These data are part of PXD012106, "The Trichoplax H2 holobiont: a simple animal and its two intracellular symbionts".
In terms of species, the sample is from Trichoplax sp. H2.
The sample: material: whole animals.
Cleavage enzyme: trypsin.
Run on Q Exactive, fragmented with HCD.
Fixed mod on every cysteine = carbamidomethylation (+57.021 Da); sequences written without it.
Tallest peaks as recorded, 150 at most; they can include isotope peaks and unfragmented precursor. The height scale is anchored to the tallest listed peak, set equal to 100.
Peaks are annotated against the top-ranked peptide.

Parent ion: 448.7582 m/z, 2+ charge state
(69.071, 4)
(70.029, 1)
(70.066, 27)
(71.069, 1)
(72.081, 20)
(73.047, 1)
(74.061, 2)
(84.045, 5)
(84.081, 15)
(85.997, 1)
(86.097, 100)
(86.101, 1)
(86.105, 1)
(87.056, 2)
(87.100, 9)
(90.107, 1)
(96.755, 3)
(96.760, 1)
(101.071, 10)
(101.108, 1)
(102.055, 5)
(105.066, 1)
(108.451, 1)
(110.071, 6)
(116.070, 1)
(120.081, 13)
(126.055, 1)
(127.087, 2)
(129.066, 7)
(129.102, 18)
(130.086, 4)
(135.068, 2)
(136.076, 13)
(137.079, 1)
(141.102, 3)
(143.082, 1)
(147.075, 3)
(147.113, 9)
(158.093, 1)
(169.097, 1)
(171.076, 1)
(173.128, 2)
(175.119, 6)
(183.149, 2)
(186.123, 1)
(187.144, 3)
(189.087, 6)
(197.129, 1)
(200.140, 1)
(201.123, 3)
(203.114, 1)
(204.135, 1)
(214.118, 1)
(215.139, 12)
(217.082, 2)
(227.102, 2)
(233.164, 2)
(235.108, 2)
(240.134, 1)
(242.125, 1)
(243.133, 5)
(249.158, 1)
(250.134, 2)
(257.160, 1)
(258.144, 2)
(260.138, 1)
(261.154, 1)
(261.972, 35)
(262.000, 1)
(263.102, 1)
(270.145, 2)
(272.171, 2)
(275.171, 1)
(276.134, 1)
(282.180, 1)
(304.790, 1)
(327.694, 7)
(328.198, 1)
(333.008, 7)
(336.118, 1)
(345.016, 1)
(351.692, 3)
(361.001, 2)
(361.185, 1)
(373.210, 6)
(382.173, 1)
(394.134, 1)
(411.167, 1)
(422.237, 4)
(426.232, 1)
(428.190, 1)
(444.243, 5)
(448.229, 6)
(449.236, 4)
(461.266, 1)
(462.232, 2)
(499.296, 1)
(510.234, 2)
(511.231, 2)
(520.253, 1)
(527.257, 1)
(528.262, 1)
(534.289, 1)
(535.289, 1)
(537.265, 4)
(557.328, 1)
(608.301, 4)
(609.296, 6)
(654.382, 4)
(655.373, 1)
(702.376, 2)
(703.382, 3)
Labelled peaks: 86.097 Imm-L/I, 70.066 Imm-P, 129.102 y1-18, 84.081 Imm-K-17, 215.139 a2, 147.113 y1, 327.694 y6(2+), 373.210 y3, 243.133 b2, 102.055 Imm-E, 84.045 Imm-E-18, 444.243 y4, 130.086 y1-17, 654.382 y6, 141.102 internal AP-28, 258.144 y2-18, 227.102 internal EP, 169.097 internal AP, 557.328 y5, 71.069 Imm-P iso1, 328.198 y6(2+) iso1, 282.180 internal PIA, 426.232 y4-18, 101.108 Imm-K
Potential peptides: {"LEPIAPEK": 0.98}
PTMs: none
Formula: C41H69N9O13
Monoisotopic mass: 895.5015 Da
Share of listed intensity explained: 48%
Bond coverage: 5 of 7
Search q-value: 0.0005
Protein: Expressed protein (TRIADDRAFT_64281, B3S8E4)
Order taken from the database: L1-E2, P6-E7